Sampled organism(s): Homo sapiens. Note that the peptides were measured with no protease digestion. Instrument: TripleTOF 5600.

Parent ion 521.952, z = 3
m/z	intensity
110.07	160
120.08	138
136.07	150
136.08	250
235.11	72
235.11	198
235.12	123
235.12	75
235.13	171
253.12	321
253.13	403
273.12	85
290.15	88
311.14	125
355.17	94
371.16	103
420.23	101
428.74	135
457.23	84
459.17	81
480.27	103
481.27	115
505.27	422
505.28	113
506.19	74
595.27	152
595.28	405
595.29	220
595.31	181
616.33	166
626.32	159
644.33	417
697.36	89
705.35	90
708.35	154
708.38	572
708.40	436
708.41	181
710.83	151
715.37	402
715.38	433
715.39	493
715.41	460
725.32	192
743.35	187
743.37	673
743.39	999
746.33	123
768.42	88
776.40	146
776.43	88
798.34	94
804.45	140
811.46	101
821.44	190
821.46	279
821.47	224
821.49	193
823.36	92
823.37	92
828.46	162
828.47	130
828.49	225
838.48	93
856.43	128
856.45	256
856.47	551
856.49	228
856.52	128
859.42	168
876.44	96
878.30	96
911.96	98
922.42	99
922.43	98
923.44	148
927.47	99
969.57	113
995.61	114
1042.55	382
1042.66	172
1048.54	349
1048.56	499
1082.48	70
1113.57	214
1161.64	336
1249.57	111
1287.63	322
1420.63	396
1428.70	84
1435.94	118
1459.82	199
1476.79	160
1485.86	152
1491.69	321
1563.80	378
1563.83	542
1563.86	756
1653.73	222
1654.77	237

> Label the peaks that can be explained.
y2+ +PH: 253.13
y4+ +NL: 480.27
y5+ +D: 595.28
y6+ +L: 708.38
y7+ +I: 821.46
y13+: 1476.79
b3+ +SGQ: 273.12
b6+ +QRS: 644.33
b7+ +V: 743.37
b8+ +I: 856.47
b8++: 428.74
b9+ +L: 969.57
y2-H2O+: 235.12
y7-NH3+: 804.45
y13-NH3+: 1459.82
b6-H2O+: 626.32
b8-H2O+: 838.48
b8-NH3++: 420.23
a6+: 616.33
a7+: 715.39
a8+: 828.47
precursor+: 1563.83
H immonium: 110.07

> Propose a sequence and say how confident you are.
SGQQRSVILDNLPH
ID confidence: near certain, 99%
Runners-up: nothing close

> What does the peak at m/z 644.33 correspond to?
m/z: 644.33 | Ion: b6+ | Description: the first 6 residues (SGQQRS), charge 1+